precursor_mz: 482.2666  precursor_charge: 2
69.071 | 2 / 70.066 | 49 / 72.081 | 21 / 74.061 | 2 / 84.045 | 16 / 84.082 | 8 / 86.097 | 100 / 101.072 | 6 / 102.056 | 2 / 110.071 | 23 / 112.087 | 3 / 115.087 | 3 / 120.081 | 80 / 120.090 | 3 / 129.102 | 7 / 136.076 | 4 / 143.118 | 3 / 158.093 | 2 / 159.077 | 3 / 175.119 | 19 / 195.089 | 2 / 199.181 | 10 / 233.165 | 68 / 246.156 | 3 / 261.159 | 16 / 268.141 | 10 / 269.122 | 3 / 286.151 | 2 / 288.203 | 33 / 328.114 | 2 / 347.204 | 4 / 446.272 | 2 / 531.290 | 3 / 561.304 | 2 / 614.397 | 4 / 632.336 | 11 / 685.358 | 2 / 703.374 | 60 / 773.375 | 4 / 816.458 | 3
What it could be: {"FIATQDIR": "99%"}
Calculated monoisotopic mass: 962.5185 Da | Error: +0.1 ppm | Intensity explained: 71% | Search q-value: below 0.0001 | Measured neutral mass: 962.519 Da
Peaks accounted for: imm T = 74.06, imm Q-NH3 = 84.05, imm L/I = 86.10, imm Q = 101.07, imm R-NH3 = 112.09, imm F = 120.08, y1-NH3 = 158.09, y1 = 175.12, a2 = 233.17, b2 = 261.16, y2 = 288.20, y4 = 531.29, b5 = 561.30, y5 = 632.34, y6-H2O = 685.36, y6 = 703.37, y7 = 816.46

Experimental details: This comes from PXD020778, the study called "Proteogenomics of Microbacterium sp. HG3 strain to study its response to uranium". Origin (species): Microbacterium sp. Experimental condition: strain: HG3. Enzyme used for proteolysis: trypsin. Instrument | Q Exactive HF.